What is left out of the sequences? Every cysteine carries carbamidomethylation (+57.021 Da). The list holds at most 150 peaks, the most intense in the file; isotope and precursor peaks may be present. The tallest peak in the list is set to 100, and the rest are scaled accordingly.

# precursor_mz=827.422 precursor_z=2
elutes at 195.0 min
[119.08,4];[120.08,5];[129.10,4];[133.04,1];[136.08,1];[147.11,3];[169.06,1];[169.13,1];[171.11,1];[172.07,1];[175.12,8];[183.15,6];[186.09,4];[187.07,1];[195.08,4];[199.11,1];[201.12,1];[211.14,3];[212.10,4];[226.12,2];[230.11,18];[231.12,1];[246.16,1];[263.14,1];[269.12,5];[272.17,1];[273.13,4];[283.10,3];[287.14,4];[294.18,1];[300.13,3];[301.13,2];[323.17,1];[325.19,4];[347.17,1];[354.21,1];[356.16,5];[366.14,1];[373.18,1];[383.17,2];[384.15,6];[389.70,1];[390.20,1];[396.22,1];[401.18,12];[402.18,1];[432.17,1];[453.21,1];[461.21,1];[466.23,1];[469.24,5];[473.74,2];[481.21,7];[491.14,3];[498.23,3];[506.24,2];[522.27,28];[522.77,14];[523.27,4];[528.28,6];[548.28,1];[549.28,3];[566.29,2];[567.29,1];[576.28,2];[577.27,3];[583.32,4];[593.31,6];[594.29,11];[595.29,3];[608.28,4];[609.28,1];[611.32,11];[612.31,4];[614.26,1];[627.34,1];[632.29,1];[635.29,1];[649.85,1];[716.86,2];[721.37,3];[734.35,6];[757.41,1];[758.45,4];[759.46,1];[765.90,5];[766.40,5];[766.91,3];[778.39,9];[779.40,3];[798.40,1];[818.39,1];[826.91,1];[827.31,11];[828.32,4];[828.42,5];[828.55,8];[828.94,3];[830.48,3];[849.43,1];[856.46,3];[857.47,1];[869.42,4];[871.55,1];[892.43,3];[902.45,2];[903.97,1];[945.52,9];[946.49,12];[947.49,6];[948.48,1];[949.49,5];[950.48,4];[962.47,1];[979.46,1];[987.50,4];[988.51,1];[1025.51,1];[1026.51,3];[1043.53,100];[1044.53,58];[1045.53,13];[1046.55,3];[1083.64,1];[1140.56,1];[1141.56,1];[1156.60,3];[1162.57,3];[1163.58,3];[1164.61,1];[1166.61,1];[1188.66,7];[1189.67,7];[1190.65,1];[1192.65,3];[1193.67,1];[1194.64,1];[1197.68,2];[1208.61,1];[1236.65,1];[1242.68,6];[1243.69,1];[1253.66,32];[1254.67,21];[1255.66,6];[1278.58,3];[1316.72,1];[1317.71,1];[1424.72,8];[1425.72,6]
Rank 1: TQGNPLPPQIFNGDR (near certain, 99%)
Mods: none | Chemical formula: C72H112N22O23 | Theoretical neutral mass: 1652.8271 Da | Matched intensity: 62% | Protein: SH3 domain-binding glutamic acid-rich-like protein 2 (SH3BGRL2, Q9UJC5) | Species: Homo sapiens | Neutral mass: 1652.829 Da | Order not shown by the fragments: T1-Q2, G13-D14
Assignments:
| m/z | ion |
|---|---|
| 120.08 | Imm-F |
| 172.07 | int GN |
| 175.12 | y1 |
| 183.15 | int PL-28 |
| 186.09 | int QG |
| 211.14 | int PL |
| 212.10 | b2-18 |
| 226.12 | int PQ |
| 230.11 | b2 |
| 231.12 | b2 isotope |
| 269.12 | b3-18 |
| 287.14 | b3 |
| 300.13 | int QGN |
| 323.17 | int PPQ |
| 325.19 | int NPL |
| 347.17 | y3 |
| 373.18 | a4 |
| 383.17 | b4-18 |
| 384.15 | b4-17 |
| 401.18 | b4 |
| 402.18 | b4 isotope |
| 461.21 | y4 |
| 473.74 | y8^2 |
| 481.21 | b5-17 |
| 498.23 | b5 |
| 522.27 | y9^2 |
| 522.77 | y9^2 isotope |
| 523.27 | y9^2 2nd isotope |
| 583.32 | a6 |
| 593.31 | b6-18 |
| 594.29 | b6-17 |
| 595.29 | b6-17 isotope |
| 608.28 | y5 |
| 611.32 | b6 |
| 612.31 | b6 isotope |
| 627.34 | y11^2 |
| 721.37 | y6 |
| 849.43 | y7 |
| 1025.51 | y9-18 |
| 1026.51 | y9-17 |
| 1043.53 | y9 |
| 1044.53 | y9 isotope |
| 1045.53 | y9 2nd isotope |
| 1156.60 | y10 |
| 1253.66 | y11 |
| 1254.67 | y11 isotope |
| 1255.66 | y11 2nd isotope |
| 1424.72 | y13 |
| 1425.72 | y13 isotope |

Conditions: The sample was taken from Homo sapiens. Recorded for this sample: material: peripheral blood mononuclear cell nuclear extract; treatment: none (nuclear proteome); extract: nuclear extract, FASP digest; method: label-free, SAX fractionation; fraction: SAX pH 11. Tandem mass spectra were obtained by HCD.